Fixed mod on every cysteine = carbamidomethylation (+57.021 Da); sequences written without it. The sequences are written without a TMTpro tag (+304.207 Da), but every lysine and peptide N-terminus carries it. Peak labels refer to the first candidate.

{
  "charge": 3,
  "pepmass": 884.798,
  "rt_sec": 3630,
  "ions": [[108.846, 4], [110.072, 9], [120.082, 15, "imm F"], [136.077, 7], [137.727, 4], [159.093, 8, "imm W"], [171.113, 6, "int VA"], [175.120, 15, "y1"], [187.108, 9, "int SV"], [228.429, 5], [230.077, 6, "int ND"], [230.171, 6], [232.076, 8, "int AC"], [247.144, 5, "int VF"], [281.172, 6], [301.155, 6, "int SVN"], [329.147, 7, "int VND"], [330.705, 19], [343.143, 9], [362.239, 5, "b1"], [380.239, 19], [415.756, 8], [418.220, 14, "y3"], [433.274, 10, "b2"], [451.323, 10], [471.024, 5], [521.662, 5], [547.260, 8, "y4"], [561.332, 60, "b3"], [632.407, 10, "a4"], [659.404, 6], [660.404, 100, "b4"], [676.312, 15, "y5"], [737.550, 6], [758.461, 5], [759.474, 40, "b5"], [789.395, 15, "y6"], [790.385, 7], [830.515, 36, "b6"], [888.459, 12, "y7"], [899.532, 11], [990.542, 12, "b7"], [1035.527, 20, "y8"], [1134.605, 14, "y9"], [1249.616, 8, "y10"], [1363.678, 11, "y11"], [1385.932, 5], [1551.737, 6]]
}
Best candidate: GAQVVACLSVNDVFVIEEWGR [firm]
Modifications: only the fixed ones
Formula: C112[13C]7H187N29[15N]2O35S
Bond coverage: 17 of 20
Source protein: Peroxiredoxin-5, mitochondrial (Prdx5, P99029)
Protein positions: 115-135
Species: Mus musculus
Order not shown by the fragments: L8-V10, W19-G20

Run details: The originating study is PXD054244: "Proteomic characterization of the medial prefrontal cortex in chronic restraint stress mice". organism=Mus musculus. Sample details: material: medial prefrontal cortex. The protease here was trypsin. Measured on Orbitrap Fusion Lumos.